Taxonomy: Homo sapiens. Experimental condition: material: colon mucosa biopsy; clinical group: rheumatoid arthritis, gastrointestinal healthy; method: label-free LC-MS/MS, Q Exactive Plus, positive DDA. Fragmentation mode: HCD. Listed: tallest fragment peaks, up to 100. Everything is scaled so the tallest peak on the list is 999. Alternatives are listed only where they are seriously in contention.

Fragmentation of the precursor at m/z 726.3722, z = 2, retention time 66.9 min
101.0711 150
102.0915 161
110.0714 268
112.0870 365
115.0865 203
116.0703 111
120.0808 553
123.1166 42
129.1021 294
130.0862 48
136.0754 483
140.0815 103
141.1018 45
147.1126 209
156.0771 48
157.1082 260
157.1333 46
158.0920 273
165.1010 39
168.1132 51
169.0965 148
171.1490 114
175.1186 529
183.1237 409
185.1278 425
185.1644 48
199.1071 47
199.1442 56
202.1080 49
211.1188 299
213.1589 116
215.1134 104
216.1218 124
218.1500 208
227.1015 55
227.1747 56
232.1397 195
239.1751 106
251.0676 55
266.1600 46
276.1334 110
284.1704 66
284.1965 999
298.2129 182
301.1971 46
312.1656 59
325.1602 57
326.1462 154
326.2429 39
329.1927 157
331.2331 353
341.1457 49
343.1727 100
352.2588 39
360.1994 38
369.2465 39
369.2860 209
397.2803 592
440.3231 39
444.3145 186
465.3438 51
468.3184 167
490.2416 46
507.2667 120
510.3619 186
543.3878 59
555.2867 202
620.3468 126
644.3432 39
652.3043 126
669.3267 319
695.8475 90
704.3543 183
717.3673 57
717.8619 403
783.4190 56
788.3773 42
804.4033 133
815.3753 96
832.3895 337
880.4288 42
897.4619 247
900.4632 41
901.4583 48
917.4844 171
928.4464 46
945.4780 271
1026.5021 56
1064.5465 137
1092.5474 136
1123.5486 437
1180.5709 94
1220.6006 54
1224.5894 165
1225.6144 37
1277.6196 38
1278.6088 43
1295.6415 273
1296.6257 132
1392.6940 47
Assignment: RATPENYLFQGR (very high)
Mods: none; Molecular formula: C64H98N20O19; Monoisotopic mass: 1450.7317 Da; Error: -1.3 ppm; Intensity explained: 51%; Protein: HLA class II histocompatibility antigen, DP beta 1 chain (HLA-DPB1, P04440); Protein positions: 30-41; Precursor neutral mass: 1450.730 Da; Order taken from the database: none
Annotated peaks: 120.0808 (imm F); 175.1186 (y1); 136.0754 (imm Y); 1123.5486 (y9); 717.8619 (p-NH3 2+); 112.0870 (imm R-NH3); 832.3895 (b7); 669.3267 (b6); 211.1188 (b2-NH3); 1295.6415 (y11); 158.0920 (y1-NH3); 945.4780 (b8); 157.1082 (y1-H2O); 897.4619 (y7); 555.2867 (b5); 232.1397 (y2); 917.4844 (a8); 1224.5894 (y10); 329.1927 (b3); 101.0711 (imm Q); 1064.5465 (a9); 1092.5474 (b9); 804.4033 (a7); 652.3043 (b6-NH3); 620.3468 (y5); 507.2667 (y4); 276.1334 (internal FQ); 215.1134 (y2-NH3); 343.1727 (y3-NH3); 815.3753 (b7-NH3); 312.1656 (b3-NH3); 717.3673 (p-H2O 2+); 783.4190 (y6); 1026.5021 (y8); 227.1015 (internal PE); 1220.6006 (b10); 341.1457 (internal PEN); 199.1071 (internal TP); 490.2416 (y4-NH3); 928.4464 (b8-NH3); 301.1971 (a3); 1278.6088 (y11-NH3); 880.4288 (y7-NH3); 360.1994 (y3); 1277.6196 (b11)